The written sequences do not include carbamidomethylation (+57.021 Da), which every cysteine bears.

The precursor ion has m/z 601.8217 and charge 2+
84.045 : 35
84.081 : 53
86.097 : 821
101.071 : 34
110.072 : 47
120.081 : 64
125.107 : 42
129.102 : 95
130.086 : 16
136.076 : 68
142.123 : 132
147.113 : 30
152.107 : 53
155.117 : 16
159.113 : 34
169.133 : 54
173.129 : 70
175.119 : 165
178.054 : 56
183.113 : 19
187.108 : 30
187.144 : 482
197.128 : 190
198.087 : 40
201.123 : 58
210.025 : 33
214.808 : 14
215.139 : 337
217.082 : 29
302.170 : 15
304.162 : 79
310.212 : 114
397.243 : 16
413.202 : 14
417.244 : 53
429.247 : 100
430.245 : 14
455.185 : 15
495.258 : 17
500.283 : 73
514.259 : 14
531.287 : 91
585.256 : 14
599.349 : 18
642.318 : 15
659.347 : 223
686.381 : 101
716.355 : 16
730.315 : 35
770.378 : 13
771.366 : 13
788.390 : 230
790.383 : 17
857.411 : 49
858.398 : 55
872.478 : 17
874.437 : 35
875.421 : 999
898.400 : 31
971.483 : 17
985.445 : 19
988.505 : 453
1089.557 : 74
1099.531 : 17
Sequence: LTISEQNIQ(+0.98)R
Confidence: confident, 99%
Modified residues: deamidation on Q9
Chemical formula: C50H87N15O19
Theoretical neutral mass: 1201.6303 Da
Precursor mass error: -1.2 ppm
Intensity explained: 77%
Source protein: Apolipoprotein B-100 (APOB, P04114)
Position in protein: 335-344
Order not fixed by the main ion series: none
Fragment assignments:
84.045 E-H2O immonium
86.097 L/I immonium
101.071 Q immonium
173.129 internal IS-CO
175.119 y(1)
183.113 internal IS-H2O
187.144 a(2)
197.128 b(2)-H2O
201.123 internal IS
215.139 b(2)
217.082 internal SE
302.170 internal TIS
304.162 y(2)
310.212 b(3)-H2O
397.243 b(4)-H2O
417.244 y(3)
514.259 y(4)-NH3
531.287 y(4)
642.318 y(5)-NH3
659.347 y(5)
770.378 y(6)-H2O
771.366 y(6)-NH3
788.390 y(6)
857.411 y(7)-H2O
858.398 y(7)-NH3
875.421 y(7)
971.483 y(8)-NH3
988.505 y(8)
1089.557 y(9)

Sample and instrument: The sample is from Homo sapiens. Sample conditions: material: depleted plasma; time: baseline; treatment: none (pre-treatment); clinical group: axial spondyloarthritis, responder. Enzyme used for proteolysis: trypsin. Instrument of acquisition: Q Exactive HF.